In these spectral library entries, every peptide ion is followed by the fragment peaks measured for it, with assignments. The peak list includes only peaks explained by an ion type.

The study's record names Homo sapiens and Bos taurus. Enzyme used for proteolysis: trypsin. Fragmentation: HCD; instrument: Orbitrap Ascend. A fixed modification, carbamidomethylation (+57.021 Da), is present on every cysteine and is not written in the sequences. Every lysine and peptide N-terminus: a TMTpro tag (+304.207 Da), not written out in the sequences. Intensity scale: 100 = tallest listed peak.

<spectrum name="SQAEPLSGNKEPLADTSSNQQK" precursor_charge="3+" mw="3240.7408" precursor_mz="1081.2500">
<peak_mz>305.213 392.244 451.314 520.299 579.373 591.337 692.387 720.375 810.960 821.479 875.479 908.502 930.515 980.549 981.044 995.533 1016.063 1016.568 1017.556 1073.572 1096.579 1156.599 1211.632 1492.783 1621.833 1749.928</peak_mz>
<rel_int>23.79 21.03 50.28 24.04 19.97 27.15 12.73 99.83 19.24 12.64 100.00 14.94 20.61 13.45 19.49 17.57 15.88 21.92 12.10 39.29 45.23 15.86 25.93 72.54 16.05 16.36</rel_int>
<annotation>"whole tag" "b1" "y1" "b2" "y2" "b3" "a4" "b4" "b10^2" "y4" "b11^2" "y5" "b6" "b13^2" "b13^2 isotope" "y6" "b14^2" "b14^2 isotope" "b7" "b15^2" "y7" "y16^2" "y8" "y11" "y12" "b11"</annotation>
</spectrum>
P(correct): 99%